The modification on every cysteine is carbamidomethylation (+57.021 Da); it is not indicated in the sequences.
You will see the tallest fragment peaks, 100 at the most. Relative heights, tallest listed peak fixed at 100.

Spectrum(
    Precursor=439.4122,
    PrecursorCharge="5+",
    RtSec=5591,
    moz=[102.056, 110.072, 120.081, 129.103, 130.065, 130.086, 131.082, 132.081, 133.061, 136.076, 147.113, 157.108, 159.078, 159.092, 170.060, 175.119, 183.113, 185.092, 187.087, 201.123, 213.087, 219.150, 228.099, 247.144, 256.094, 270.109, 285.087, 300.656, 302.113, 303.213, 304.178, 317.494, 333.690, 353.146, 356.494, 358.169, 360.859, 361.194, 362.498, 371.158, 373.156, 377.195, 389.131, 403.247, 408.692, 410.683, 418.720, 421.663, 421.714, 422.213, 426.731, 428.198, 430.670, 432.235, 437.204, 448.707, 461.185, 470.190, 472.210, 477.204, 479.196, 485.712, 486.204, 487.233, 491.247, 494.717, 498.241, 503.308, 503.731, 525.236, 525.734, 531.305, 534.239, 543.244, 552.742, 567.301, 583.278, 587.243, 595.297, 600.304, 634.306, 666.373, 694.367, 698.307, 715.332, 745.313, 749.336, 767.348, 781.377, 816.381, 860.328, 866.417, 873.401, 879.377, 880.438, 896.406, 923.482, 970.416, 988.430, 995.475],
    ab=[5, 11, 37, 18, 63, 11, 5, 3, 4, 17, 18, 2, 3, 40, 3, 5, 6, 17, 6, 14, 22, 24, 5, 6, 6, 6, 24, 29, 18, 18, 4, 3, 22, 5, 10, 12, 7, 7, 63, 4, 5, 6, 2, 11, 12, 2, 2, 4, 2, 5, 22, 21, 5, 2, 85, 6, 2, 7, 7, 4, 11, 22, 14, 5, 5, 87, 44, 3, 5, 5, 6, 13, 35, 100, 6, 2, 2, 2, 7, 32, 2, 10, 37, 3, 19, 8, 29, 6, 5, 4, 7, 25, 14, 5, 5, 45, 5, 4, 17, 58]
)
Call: VFRQYWDIPDGTDCHRK - firm
Theoretical neutral mass: 2192.0222 Da
Precursor mass error: +1.1 ppm
Protein's organism: Homo sapiens
Ion assignments: 110.072 [Imm-H] | 120.081 [Imm-F] | 129.103 [y1-H2O] | 130.086 [y1-NH3] | 131.082 [internal GT-CO] | 136.076 [Imm-Y] | 147.113 [y1] | 159.078 [internal GT] | 159.092 [Imm-W] | 185.092 [internal PD-CO] | 213.087 [internal PD] | 219.150 [a2] | 247.144 [b2] | 270.109 [internal PDG] | 300.656 [y4(2+)] | 302.113 [internal WD] | 303.213 [y2] | 304.178 [internal FR] | 358.169 [y5(2+)] | 362.498 [y9(3+)] | 371.158 [internal PDGT] | 389.131 [internal DGTD] | 403.247 [b3] | 408.692 [y6(2+)] | 428.198 [y7-H2O(2+)] | 432.235 [internal FRQ] | 437.204 [y7(2+)] | 485.712 [y8-H2O(2+)] | 486.204 [y8-NH3(2+)] | 494.717 [y8(2+)] | 498.241 [b7(2+)] | 503.308 [a4] | 531.305 [b4] | 534.239 [y9-H2O(2+)] | 543.244 [y9(2+)] | 583.278 [y4-NH3] | 595.297 [internal FRQY] | 600.304 [y4] | 634.306 [internal RQYW] | 666.373 [a5] | 694.367 [b5] | 698.307 [y5-NH3] | 715.332 [y5] | 816.381 [y6] | 873.401 [y7] | 970.416 [y8-H2O] | 988.430 [y8] | 995.475 [b7]

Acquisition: Species sampled: Homo sapiens. Sample conditions: method: Q Exactive, LC-MS/MS. Protein cleavage by trypsin. Fragmented using HCD.